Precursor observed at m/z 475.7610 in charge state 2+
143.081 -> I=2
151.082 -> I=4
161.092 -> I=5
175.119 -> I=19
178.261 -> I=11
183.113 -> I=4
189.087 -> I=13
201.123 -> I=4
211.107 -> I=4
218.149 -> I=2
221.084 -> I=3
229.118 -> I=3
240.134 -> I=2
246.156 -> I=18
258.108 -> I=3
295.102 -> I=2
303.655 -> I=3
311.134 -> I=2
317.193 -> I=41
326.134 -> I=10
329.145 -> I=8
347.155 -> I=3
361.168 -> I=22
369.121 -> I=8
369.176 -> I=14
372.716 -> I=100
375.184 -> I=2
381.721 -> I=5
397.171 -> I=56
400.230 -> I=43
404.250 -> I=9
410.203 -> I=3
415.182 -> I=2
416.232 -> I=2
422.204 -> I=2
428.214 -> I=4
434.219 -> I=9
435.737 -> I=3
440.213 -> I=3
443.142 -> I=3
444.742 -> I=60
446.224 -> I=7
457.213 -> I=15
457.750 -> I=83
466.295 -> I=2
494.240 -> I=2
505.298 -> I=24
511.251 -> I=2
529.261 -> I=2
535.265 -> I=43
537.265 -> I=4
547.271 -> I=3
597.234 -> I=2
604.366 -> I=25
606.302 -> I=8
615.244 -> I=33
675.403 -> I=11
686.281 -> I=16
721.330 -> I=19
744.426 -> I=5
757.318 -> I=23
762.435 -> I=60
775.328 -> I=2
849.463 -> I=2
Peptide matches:
  TSSAVTSVAK - 99%
Modifications: none
Formula: C39H71N11O16
Monoisotopic mass: 949.5080 Da
Precursor mass error: -0.6 ppm
Explained intensity: 33%
Protein's organism: Homo sapiens
Residues the ladder does not order: S7-V8, A9-K10
Peak identities: 218.149 y2 +AK, 404.250 y4 +SV, 505.298 y5 +T, 604.366 y6 +V, 675.403 y7 +A, 762.435 y8 +S, 381.721 y8 2+, 849.463 y9 +S, 189.087 b2 +TS, 347.155 b4 +SA, 446.224 b5 +V, 547.271 b6 +T, 201.123 y2-NH3, 744.426 y8-H2O, 372.716 y8-H2O 2+, 416.232 y9-H2O 2+, 258.108 b3-H2O, 329.145 b4-H2O, 428.214 b5-H2O, 529.261 b6-H2O, 161.092 a2
Further peaks fit a co-eluting peptide: EVDAAM[Oxidation]AAR, charge 2, m/z 475.22; its peaks: 175.119 y1, 229.118 b2, 246.156 y2, 317.193 y3, 415.182 b4, 535.265 y5, 606.302 y6, 721.330 y7, 775.328 b8

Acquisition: The origin of the sample is Homo sapiens. Recorded for this sample: material: brain tumor tissue; clinical group: medulloblastoma; extract: HLA class I immunoprecipitation (W6/32). Data were acquired on peptides that had not been treated with a protease. Run on Orbitrap Fusion Lumos, fragmented with CID.